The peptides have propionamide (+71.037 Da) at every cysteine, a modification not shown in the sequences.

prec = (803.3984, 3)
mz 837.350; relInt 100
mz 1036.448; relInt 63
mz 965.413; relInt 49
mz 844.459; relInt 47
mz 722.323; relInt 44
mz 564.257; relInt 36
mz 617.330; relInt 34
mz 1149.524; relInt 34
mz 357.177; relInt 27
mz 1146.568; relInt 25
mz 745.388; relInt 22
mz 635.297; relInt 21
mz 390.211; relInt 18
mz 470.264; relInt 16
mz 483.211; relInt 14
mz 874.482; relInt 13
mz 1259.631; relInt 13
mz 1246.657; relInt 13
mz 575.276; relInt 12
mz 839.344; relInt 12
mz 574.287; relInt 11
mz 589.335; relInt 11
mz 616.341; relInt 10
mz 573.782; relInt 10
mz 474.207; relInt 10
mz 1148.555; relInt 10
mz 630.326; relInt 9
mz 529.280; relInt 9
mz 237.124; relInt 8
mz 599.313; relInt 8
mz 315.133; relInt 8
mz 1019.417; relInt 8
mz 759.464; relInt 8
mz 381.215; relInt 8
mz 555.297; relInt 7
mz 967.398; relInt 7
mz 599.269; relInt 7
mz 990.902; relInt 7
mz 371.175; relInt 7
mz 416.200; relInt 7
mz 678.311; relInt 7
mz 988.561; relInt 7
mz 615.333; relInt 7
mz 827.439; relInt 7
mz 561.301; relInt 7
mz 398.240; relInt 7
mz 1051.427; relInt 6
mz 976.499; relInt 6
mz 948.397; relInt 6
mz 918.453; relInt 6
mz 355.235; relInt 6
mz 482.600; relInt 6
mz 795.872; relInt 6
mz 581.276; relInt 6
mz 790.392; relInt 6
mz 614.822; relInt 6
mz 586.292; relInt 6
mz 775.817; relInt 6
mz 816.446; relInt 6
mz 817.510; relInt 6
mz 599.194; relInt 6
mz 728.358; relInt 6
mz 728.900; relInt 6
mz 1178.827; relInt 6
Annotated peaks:
315.13,internal AQD
355.24,internal GILA
357.18,b3
390.21,y3
398.24,internal NGIL
416.20,internal MNGI
470.26,b4
474.21,y8-18^2+
483.21,y8^2+
564.26,y4
575.28,y10^2+
589.34,a5
599.31,b5-18
617.33,b5
635.30,y5
722.32,y6
728.36,b6-17
745.39,b6
827.44,b7-17
837.35,y7
844.46,b7
948.40,y8-17
965.41,y8
1019.42,y9-17
1036.45,y9
1146.57,b10
1149.52,y10
1259.63,b11
Peptide call: VEQLFQVMNGILAQDSACSQR
Confidence: secure, 99%
Modified residues: only the fixed ones; Explained intensity: 70%; Backbone bonds with an ion: 14 of 20; Taxon: Homo sapiens; Precursor neutral mass: 2407.173 Da; Residues the ladder does not order: V1-Q3, M8-G10, S19-R21

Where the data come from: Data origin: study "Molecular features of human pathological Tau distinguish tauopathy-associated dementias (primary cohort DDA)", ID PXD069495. The sample was obtained from Homo sapiens. The sample: material: cerebral cortex; clinical group: chronic traumatic encephalopathy; extract: sarkosyl-insoluble fraction. Digestion protease: trypsin. Spectra were acquired on timsTOF Pro.